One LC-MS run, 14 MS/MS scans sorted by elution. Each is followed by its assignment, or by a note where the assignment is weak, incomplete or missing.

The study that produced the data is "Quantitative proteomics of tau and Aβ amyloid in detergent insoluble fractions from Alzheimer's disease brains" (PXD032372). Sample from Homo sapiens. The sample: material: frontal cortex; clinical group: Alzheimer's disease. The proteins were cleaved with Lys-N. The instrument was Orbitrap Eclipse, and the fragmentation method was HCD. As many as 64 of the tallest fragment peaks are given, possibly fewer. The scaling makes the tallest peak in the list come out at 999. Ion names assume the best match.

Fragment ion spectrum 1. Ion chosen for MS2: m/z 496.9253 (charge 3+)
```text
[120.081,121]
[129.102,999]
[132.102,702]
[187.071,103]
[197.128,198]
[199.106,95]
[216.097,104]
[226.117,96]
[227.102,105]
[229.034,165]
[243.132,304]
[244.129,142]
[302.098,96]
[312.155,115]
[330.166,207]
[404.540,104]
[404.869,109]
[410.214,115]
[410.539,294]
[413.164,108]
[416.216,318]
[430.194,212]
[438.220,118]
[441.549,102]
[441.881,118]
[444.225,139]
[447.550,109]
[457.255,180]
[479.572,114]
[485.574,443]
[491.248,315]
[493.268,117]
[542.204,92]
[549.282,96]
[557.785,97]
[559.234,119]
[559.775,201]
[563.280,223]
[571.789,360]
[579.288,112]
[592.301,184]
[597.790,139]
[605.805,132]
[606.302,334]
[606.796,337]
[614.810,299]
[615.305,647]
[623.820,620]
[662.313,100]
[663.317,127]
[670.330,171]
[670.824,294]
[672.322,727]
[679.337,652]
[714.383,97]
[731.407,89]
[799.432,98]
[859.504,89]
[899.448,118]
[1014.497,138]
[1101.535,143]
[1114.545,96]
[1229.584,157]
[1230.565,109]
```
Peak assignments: 132.102 y1, 731.407 y6, 859.504 y7, 244.129 b2, 430.194 b4, 559.234 b5, 571.789 b10++, 615.305 b11++, 679.337 b12++, 243.132 y2-NH3, 330.166 y3-NH3, 714.383 y6-NH3, 457.255 y8-NH3++, 579.288 y10-NH3++, 614.810 y11-NH3++, 672.322 y12-NH3++, 226.117 b2-H2O, 227.102 b2-NH3, 413.164 b4-NH3, 542.204 b5-NH3, 563.280 b10-NH3++, 606.302 b11-H2O++, 606.796 b11-NH3++, 670.330 b12-H2O++, 670.824 b12-NH3++, 491.248 p-NH3+++, 187.071 internal DA, 216.097 internal SQ, 302.098 internal DAD
Match: KDADEAKRVESQL
Match confidence: 99%

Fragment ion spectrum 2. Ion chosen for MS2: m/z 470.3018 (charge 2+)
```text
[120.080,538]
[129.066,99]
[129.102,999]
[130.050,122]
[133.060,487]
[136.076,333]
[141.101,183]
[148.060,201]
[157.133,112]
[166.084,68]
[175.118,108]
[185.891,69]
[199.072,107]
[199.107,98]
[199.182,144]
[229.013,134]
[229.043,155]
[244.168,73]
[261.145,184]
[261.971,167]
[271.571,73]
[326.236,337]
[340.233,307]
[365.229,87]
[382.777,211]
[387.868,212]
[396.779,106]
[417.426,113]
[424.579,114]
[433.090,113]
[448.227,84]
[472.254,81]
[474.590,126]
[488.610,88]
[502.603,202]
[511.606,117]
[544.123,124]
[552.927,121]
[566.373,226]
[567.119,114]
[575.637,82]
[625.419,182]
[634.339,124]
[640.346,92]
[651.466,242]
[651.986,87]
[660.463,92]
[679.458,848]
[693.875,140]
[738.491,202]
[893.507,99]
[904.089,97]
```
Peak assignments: 148.060 y1, 261.145 y2, 566.373 b5, 679.458 b6, 340.233 b6++, 396.779 b7++, 130.050 y1-H2O, 651.466 a6
Match: KRAPLLLE
Match confidence: 35%
Runners-up: KRLPALLE (prob. 25%)

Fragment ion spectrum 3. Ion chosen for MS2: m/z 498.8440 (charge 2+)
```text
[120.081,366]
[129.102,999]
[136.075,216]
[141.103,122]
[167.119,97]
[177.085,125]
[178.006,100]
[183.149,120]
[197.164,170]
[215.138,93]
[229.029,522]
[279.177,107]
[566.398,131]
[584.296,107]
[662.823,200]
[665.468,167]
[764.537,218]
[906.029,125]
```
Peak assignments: 566.398 b5, 665.468 b6, 764.537 b7, 215.138 y2-H2O
Match: KKPIVVVLT
Match confidence: 90%

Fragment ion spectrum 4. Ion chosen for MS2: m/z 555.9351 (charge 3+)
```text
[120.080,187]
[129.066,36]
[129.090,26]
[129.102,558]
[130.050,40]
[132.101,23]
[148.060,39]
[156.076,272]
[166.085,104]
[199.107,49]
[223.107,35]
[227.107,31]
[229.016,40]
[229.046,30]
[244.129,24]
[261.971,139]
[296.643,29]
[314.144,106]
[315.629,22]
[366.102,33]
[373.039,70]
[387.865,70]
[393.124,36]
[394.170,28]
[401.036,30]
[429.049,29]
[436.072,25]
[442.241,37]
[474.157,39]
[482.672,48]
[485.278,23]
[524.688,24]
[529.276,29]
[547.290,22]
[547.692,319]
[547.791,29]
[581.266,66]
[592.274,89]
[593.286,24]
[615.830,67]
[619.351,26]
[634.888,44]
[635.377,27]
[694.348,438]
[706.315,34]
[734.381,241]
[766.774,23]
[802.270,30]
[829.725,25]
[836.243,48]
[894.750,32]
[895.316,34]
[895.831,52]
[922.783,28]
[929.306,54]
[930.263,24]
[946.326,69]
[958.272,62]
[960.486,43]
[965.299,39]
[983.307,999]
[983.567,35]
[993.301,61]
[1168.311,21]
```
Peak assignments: 394.170 y3, 592.274 y5, 296.643 y5++, 706.315 y6, 619.351 b5, 734.381 b6, 960.486 b8, 120.080 b2-NH3++
Match: VRYSLDPENPTKSC[Carbamidomethyl]
Match confidence: 90%

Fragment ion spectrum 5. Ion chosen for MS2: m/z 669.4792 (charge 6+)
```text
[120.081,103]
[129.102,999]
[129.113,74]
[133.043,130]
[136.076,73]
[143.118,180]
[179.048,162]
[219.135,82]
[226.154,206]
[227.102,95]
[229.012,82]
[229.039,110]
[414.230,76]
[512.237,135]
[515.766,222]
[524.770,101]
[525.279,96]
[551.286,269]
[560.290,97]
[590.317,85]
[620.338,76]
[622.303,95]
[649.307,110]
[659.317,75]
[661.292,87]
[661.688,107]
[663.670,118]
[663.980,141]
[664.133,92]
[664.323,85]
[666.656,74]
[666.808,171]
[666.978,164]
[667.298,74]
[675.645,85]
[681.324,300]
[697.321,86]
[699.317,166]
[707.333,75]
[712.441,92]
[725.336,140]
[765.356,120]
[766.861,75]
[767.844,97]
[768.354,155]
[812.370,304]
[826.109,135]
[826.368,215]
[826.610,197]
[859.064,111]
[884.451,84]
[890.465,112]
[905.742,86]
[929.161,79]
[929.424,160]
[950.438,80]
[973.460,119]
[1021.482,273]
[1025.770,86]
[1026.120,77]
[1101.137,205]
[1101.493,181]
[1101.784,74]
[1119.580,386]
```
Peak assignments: 179.048 y1, 725.336 y5, 812.370 y6, 699.317 y11++, 767.844 y12++, 512.237 y12+++, 1021.482 y17++, 681.324 y17+++, 712.441 b7, 707.333 b13++, 765.356 b21+++, 129.113 imm R, 133.043 imm C(cam), 136.076 imm Y
Match: KAVGDKLPEC[Carbamidomethyl]EADDGC[Carbamidomethyl]PKPPEIAHGYVEHSVRYQC[Carbamidomethyl]
Match confidence: 90%

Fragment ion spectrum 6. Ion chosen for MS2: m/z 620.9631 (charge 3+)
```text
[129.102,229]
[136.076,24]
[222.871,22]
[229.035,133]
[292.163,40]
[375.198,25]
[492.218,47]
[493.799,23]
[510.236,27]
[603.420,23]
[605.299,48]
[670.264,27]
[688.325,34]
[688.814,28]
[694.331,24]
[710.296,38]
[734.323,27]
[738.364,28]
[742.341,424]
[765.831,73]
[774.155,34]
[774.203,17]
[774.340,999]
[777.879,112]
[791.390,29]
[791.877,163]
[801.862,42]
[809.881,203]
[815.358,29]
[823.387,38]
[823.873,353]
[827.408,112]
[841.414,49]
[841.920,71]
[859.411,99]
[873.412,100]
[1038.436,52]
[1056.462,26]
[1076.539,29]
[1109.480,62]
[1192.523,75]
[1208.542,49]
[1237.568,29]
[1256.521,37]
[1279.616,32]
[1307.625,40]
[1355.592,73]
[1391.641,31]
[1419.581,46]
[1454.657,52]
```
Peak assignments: 292.163 b2, 510.236 b4, 670.264 b5, 1056.462 b8, 774.340 b12++, 823.873 b13++, 873.412 b14++, 375.198 b3-CH4SO, 765.831 b12-NH3++, 815.358 b13-NH3++, 492.218 internal YRGD, 136.076 imm Y
Match: KYM[Oxidation]AC[Carbamidomethyl]C[Carbamidomethyl]LLYRGDVVP
Match confidence: 99%

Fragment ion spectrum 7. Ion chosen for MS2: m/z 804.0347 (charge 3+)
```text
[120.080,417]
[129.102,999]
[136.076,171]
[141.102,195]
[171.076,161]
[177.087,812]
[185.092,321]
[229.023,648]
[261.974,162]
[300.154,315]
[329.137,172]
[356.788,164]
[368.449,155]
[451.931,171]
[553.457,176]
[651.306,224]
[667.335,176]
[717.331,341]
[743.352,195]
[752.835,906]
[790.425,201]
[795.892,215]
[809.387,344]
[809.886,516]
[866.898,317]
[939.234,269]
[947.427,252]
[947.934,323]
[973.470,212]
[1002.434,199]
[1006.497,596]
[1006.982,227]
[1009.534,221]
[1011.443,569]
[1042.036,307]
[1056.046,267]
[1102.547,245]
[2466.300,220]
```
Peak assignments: 177.087 y2, 1102.547 b9, 717.331 b12++, 752.835 b13++, 809.387 b14++, 866.898 b15++, 1011.443 b17++, 651.306 b11-NH3++, 1002.434 b17-H2O++, 136.076 imm Y, 809.886 b14++ iso1
Match: KTEGC[Carbamidomethyl]HIYLSEDALDC[Carbamidomethyl]EIVSA
Match confidence: 90%

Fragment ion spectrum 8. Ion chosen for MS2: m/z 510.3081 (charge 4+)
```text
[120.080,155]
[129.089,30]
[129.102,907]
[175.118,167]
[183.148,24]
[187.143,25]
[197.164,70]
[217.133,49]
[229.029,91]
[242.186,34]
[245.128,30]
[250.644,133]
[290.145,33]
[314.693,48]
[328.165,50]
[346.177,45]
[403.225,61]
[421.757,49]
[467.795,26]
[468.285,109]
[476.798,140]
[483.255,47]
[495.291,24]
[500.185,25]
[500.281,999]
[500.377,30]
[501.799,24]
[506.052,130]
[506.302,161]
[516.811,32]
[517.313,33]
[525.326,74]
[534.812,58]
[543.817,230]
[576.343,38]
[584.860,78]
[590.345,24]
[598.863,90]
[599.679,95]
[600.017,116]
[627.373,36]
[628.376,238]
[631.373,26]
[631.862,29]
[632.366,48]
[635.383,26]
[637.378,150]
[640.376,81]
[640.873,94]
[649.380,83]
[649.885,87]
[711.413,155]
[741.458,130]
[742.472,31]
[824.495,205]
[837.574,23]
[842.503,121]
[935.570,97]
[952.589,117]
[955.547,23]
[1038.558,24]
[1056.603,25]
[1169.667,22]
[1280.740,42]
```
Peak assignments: 175.118 y1, 290.145 y2, 403.225 y3, 500.281 y4, 250.644 y4++, 628.376 y5, 314.693 y5++, 741.458 y6, 842.503 y7, 421.757 y7++, 495.291 y8++, 543.817 y9++, 599.679 y15+++, 637.378 y16+++, 242.186 b2, 952.589 b8, 476.798 b8++, 525.326 b9++, 598.863 b10++, 649.380 b11++, 483.255 y4-NH3, 824.495 y7-H2O, 534.812 y9-H2O++, 935.570 b8-NH3, 467.795 b8-H2O++, 468.285 b8-NH3++, 516.811 b9-NH3++, 590.345 b10-NH3++, 1280.740 b11-NH3, 640.376 b11-H2O++, 640.873 b11-NH3++, 506.052 p-NH3++++, 217.133 internal PF-CO, 245.128 internal PF, 328.165 internal PFT-H2O, 346.177 internal PFT, 120.080 imm F, 506.302 p-NH3++++ iso1, 517.313 b9-NH3++ iso1, 600.017 y15+++ iso1, 649.885 b11++ iso1
Match: KINIRVLDPFTIKPLDR
Match confidence: 99%

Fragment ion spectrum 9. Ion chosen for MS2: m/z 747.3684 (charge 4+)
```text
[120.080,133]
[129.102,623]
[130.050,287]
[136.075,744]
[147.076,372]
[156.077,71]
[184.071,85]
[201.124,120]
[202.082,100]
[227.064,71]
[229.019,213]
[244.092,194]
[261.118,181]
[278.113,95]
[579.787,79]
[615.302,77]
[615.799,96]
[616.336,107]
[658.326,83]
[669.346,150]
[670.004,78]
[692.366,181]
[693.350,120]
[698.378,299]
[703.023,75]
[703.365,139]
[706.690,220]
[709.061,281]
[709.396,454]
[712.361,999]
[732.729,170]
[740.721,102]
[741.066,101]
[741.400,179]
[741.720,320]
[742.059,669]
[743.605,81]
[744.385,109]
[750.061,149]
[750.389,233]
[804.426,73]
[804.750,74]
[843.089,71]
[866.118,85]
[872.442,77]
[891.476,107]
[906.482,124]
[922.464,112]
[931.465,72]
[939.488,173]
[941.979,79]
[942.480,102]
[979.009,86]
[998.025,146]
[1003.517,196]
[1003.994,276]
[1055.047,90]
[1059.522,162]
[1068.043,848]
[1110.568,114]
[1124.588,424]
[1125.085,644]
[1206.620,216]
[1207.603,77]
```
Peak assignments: 147.076 y1, 261.118 y2, 692.366 b6, 906.482 b8, 579.787 b10++, 939.488 b16++, 1003.517 b17++, 669.346 b17+++, 1068.043 b18++, 712.361 b18+++, 1124.588 b19++, 750.061 b19+++, 804.426 b20+++, 130.050 y1-NH3, 244.092 y2-NH3, 1059.522 b18-NH3++, 184.071 internal NS-H2O, 201.124 internal SI, 202.082 internal NS, 278.113 internal YN, 136.075 imm Y, 750.389 b19+++ iso1, 1125.085 b19++ iso1
Match: KYEASILTHDSSIRYLQEIYNSNNQ
Match confidence: 90%

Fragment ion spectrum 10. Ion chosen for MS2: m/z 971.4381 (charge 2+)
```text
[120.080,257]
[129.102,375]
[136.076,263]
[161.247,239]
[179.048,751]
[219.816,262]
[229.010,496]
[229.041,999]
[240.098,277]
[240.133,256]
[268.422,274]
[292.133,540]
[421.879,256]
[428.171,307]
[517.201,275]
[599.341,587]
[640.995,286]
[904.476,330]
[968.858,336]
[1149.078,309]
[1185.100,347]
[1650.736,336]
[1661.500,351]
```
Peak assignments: 179.048 y1, 292.133 y2, 599.341 b5, 904.476 b8, 1650.736 b15, 240.133 b2-H2O, 120.080 imm F
Match: KEDLISAFGTDDQTEIC[Carbamidomethyl]
Match confidence: 90%

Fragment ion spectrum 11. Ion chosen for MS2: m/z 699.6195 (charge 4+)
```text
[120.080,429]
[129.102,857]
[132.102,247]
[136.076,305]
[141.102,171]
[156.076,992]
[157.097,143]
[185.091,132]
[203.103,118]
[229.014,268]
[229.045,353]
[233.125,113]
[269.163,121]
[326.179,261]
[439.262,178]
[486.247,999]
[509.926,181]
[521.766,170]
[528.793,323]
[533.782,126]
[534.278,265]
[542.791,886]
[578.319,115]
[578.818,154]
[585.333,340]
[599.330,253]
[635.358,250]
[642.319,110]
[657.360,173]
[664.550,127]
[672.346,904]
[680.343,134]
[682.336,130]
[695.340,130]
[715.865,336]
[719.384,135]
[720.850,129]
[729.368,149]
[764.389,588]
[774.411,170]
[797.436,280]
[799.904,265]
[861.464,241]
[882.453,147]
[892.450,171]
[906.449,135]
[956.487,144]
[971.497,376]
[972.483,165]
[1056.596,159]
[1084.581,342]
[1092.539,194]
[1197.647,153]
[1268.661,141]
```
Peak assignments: 156.076 y1, 269.163 y2, 326.179 y3, 439.262 y4, 861.464 y7, 672.346 y12++, 715.865 y13++, 764.389 y14++, 509.926 y14+++, 799.904 y15++, 642.319 b5, 971.497 b8, 486.247 b8++, 1084.581 b9, 542.791 b9++, 1197.647 b10, 599.330 b10++, 533.782 b9-H2O++, 534.278 b9-NH3++, 157.097 internal PS-CO, 185.091 internal PS
Match: KDQRNTLDLIAPSPADAQHWVLGLH
Match confidence: 99%

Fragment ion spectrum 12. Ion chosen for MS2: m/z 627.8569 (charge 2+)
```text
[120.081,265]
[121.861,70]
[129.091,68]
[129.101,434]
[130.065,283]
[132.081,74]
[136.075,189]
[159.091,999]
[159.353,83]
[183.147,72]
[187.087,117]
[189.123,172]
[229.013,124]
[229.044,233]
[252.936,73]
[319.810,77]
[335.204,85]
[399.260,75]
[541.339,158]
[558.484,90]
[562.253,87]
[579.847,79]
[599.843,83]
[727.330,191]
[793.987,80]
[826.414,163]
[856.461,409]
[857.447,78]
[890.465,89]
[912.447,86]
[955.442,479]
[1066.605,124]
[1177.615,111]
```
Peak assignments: 189.123 y2, 399.260 y4, 541.339 b5, 856.461 b7, 1066.605 b9, 159.091 imm W
Match: KELGIWEPLAV
Match confidence: 90%

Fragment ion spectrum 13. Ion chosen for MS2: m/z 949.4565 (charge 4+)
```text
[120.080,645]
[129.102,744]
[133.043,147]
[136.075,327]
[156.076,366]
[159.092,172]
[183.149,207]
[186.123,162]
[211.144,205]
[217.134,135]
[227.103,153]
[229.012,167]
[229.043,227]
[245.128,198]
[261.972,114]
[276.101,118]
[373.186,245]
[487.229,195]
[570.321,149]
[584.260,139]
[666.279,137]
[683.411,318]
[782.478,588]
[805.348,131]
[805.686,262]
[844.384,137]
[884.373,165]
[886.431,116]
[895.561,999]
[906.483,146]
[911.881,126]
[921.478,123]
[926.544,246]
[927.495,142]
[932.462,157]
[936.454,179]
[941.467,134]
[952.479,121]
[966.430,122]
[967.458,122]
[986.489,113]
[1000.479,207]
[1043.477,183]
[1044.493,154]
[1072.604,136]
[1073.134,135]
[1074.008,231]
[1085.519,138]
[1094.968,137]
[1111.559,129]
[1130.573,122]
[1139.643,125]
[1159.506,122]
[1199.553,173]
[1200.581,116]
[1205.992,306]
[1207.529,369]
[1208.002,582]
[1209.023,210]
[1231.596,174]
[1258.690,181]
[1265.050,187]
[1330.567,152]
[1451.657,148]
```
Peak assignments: 156.076 y1, 584.260 y4, 1199.553 y10, 1330.567 y11, 1207.529 y20++, 805.348 y20+++, 570.321 b6, 683.411 b7, 782.478 b8, 895.561 b9, 120.080 b3-H2O++, 373.186 internal PFQ, 487.229 internal PFQN, 159.092 imm W, 805.686 y20+++ iso1
Match: KAGDVVLVIPFQNPEEQDEGWLMGVKESDWNQH
Match confidence: 90%

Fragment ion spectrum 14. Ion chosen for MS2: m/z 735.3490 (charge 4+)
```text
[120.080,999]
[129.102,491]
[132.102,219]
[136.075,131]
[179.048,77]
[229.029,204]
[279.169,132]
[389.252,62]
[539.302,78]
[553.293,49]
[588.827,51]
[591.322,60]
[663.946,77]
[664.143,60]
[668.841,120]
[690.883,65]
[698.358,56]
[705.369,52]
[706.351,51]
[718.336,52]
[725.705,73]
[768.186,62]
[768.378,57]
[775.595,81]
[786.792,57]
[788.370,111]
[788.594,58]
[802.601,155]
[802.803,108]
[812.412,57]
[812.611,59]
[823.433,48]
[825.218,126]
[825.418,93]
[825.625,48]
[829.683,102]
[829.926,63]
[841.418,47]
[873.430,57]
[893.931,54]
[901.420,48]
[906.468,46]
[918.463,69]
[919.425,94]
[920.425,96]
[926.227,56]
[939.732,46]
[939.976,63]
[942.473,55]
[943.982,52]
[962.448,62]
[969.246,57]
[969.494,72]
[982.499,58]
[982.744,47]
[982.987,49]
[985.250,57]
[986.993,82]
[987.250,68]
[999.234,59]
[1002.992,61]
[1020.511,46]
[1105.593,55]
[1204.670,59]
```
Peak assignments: 132.102 y1, 279.169 y2, 919.425 y8, 389.252 b3, 591.322 b5, 1105.593 b10, 553.293 b10++, 1204.670 b11, 901.420 y8-H2O, 120.080 imm F, 920.425 y8 iso1
Match: KFISDKDASIVGFFDDSFSEAHSEFL
Match confidence: 90%